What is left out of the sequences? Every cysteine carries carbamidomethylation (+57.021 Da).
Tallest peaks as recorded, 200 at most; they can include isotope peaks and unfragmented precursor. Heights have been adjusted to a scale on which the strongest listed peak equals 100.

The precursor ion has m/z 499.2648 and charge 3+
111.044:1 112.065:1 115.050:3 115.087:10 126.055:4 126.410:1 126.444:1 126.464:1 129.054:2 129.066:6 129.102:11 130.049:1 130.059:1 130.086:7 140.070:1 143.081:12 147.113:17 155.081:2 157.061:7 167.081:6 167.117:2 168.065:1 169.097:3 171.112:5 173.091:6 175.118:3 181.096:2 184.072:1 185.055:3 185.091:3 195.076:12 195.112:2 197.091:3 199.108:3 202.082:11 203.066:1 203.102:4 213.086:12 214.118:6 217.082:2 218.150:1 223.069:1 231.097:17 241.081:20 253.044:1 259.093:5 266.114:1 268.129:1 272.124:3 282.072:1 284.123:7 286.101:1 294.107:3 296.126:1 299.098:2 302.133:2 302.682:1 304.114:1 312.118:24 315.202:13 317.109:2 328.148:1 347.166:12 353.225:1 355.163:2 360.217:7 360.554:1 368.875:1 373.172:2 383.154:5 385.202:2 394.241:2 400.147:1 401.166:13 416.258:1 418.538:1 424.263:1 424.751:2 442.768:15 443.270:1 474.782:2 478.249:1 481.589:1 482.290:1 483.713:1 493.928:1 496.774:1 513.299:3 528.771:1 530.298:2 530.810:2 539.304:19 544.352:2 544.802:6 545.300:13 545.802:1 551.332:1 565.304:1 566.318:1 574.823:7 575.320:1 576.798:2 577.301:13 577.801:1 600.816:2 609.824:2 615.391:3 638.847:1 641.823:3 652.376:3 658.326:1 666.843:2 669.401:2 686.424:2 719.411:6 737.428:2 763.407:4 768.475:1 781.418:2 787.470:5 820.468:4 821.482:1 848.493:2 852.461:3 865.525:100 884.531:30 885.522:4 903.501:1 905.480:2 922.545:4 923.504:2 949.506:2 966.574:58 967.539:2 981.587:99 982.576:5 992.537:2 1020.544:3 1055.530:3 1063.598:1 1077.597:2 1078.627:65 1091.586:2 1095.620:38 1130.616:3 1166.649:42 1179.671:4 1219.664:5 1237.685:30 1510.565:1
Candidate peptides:
  EEAAETPVRPTPAK	secure
Modifications: none
Calculated mass: 1494.7678 Da
Backbone bonds with an ion: 11 of 13
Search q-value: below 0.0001
Protein's organism: Sordaria macrospora
Order not shown by the fragments: P10-T11
Ion assignments:
147.113 → y1
218.150 → y2
315.202 → y3
513.299 → y5
669.401 → y6
768.475 → y7
865.525 → y8
966.574 → y9
1095.620 → y10
1166.649 → y11
1237.685 → y12
259.093 → b2
401.166 → b4
129.102 → y1-H2O
130.086 → y1-NH3
652.376 → y6-NH3
848.493 → y8-NH3
424.263 → y8-H2O++
424.751 → y8-NH3++
474.782 → y9-H2O++
1077.597 → y10-H2O
539.304 → y10-H2O++
574.823 → y11-H2O++
1219.664 → y12-H2O
241.081 → b2-H2O
312.118 → b3-H2O
383.154 → b4-H2O
231.097 → a2
302.133 → a3
373.172 → a4
115.087 → internal-AA-CO
143.081 → internal-AA
169.097 → internal-PA
171.112 → internal-TP-CO
181.096 → internal-TP-H2O
199.108 → internal-TP
272.124 → internal-EAA
328.148 → internal-ETP
551.332 → internal-PVRPT
575.320 → y11-H2O++ M+1

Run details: Species sampled: Sordaria macrospora. Experimental condition: strain: R19027 (wild type); genotype: wild type; genome: PRJNA391581; material: mycelium; time: 7 days; medium: BMM liquid medium; method: trypsin digestion, pH 8. Enzyme used for proteolysis: trypsin.